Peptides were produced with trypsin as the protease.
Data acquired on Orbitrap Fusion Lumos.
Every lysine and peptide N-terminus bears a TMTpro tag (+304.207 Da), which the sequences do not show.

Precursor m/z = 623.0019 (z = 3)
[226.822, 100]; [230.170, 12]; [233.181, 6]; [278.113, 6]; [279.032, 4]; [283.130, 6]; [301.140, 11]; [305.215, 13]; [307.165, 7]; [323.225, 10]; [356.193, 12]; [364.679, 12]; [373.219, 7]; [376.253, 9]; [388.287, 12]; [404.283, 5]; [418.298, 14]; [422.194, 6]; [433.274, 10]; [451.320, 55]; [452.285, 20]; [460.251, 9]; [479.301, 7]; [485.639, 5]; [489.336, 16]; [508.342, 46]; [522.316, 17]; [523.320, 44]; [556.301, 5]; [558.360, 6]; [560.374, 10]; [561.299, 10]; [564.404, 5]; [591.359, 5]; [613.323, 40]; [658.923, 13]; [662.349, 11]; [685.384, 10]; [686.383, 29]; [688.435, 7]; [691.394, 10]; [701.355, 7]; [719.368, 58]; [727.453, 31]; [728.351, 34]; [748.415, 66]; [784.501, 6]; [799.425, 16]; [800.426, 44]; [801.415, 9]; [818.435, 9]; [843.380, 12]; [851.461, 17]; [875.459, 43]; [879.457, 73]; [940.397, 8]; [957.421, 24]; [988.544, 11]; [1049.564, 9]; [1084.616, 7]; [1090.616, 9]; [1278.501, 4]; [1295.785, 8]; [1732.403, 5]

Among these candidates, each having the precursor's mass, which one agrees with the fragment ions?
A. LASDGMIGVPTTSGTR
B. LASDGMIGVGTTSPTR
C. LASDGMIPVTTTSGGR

Option: B; peptide: LASDGMIGVGTTSPTR.

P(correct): 0.99
Ions assigned:
- intact tag, 305.215
- y3-NH3, 356.193
- y3, 373.219
- b1, 418.298
- y4, 460.251
- b2, 489.336
- b3-H2O, 558.360
- y5, 561.299
- y6, 662.349
- b4, 691.394
- y7-H2O, 701.355
- y7, 719.368
- b5, 748.415
- y8-H2O, 800.426
- y8-NH3, 801.415
- y8, 818.435
- a6, 851.461
- y9, 875.459
- b6, 879.457
- y10, 988.544
- b8, 1049.564